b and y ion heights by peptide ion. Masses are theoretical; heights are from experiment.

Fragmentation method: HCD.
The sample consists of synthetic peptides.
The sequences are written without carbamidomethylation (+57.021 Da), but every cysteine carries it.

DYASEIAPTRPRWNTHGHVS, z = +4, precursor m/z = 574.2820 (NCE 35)
106.050 16 y1
205.118 26 y2
279.098 100 b2
342.177 10 y3
350.135 17 b3
399.199 8 y4
437.167 1 b4
515.599 4 y13+++
539.278 11 y14+++
547.268 2 y9++
553.274 1 b14+++
576.973 18 y15+++
619.987 15 y16+++
648.998 47 y17+++
672.677 62 y18+++
730.359 4 b19+++
772.895 22 y13++
808.414 24 y14++
829.408 4 b14++
864.956 14 y15++
929.477 7 y16++
972.993 4 y17++

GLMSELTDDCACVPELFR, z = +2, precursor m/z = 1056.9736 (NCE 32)
171.113 2 b2
175.119 9 y1
302.153 5 b3
322.187 10 y2
389.185 2 b4
435.271 9 y3
518.228 4 b5
631.312 3 b6
661.367 100 y5
760.435 12 y6
920.466 12 y7
991.503 13 y8
1151.534 16 y9
1266.561 15 y10
1381.588 26 y11
1482.635 35 y12
1595.719 13 y13
1724.762 4 y14
1811.794 3 y15

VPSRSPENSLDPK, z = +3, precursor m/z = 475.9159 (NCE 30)
147.113 8 y1
197.128 3 b2
244.166 100 y2
359.193 1 y3
377.198 1 b7++
434.220 2 b8++
440.262 1 b4
472.277 1 y4
477.736 2 b9++
527.294 1 b5
559.309 2 y5
591.791 5 b11++
615.310 9 y11++
663.836 33 y12++
673.352 2 y6
753.389 3 b7
867.432 2 b8
954.464 2 b9

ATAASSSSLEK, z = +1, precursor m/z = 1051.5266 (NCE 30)
147.113 11 y1
173.092 6 b2
244.129 18 b3
276.155 25 y2
315.166 36 b4
389.239 34 y3
402.198 34 b5
476.271 100 y4
489.230 23 b6
563.304 94 y5
576.262 23 b7
650.336 94 y6
663.294 21 b8
737.368 96 y7
776.378 20 b9
808.405 59 y8
879.442 46 y9
905.421 23 b10
980.490 10 y10

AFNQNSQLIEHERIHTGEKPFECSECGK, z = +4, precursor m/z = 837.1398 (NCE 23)
147.113 12 y1
219.113 36 b2
557.221 29 y9++
575.257 13 b5
688.647 11 y17+++
734.334 13 y18+++
740.270 21 y6
777.348 24 y19+++
784.384 23 b13++
815.042 32 y20+++
852.737 27 y21+++
924.434 56 y23+++
962.448 100 y24+++
1005.135 27 y25+++
1032.467 18 y17++
1043.149 86 y26+++
1113.434 22 y9
1117.059 12 b19++

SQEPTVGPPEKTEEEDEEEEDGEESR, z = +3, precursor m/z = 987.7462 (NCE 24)
216.098 37 b2
262.151 5 y2
345.140 36 b3
391.194 5 y3
577.258 13 y5
642.309 15 b6
692.285 11 y6
699.331 11 b7
819.878 4 b15++
821.327 15 y7
877.392 5 b16++
941.913 11 b17++
950.370 14 y8
1006.434 5 b18++
1079.412 22 y9
1131.954 33 y19++
1160.465 76 y20++
1192.990 4 b21++
1208.455 10 y10
1209.999 6 y21++
1260.523 5 y22++
1309.049 100 y23++
1323.482 8 y11